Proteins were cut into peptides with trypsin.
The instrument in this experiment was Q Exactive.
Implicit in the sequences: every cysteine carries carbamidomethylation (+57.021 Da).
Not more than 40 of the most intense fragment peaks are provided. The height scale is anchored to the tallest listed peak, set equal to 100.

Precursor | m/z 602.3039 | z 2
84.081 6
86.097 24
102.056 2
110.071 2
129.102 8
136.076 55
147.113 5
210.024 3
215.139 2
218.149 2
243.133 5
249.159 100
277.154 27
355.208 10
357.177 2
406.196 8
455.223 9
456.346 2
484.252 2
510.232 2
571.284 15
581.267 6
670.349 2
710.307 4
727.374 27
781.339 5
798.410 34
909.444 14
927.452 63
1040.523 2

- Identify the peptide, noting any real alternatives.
  - YIEAGVSEHAK (firm, 99%)

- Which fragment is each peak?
  147.11 -> y1+ | 218.15 -> y2+ | 355.21 -> y3+ | 484.25 -> y4+ | 571.28 -> y5+ | 670.35 -> y6+ | 727.37 -> y7+ | 798.41 -> y8+ | 927.45 -> y9+ | 277.15 -> b2+ | 406.20 -> b3+ | 129.10 -> y1-H2O+ | 909.44 -> y9-H2O+ | 455.22 -> y9-H2O++ | 249.16 -> a2+ | 215.14 -> internal IE-CO | 243.13 -> internal IE | 357.18 -> internal EAGV | 84.08 -> immonium K-NH3 | 86.10 -> immonium L/I | 102.06 -> immonium E | 110.07 -> immonium H | 136.08 -> immonium Y

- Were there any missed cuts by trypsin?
  Missed cleavages: none.

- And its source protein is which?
  Pyrophosphate-energized vacuolar membrane proton pump 1 (AVP1, P31414), residues 700 to 710; number of other genes with the same peptide: 1.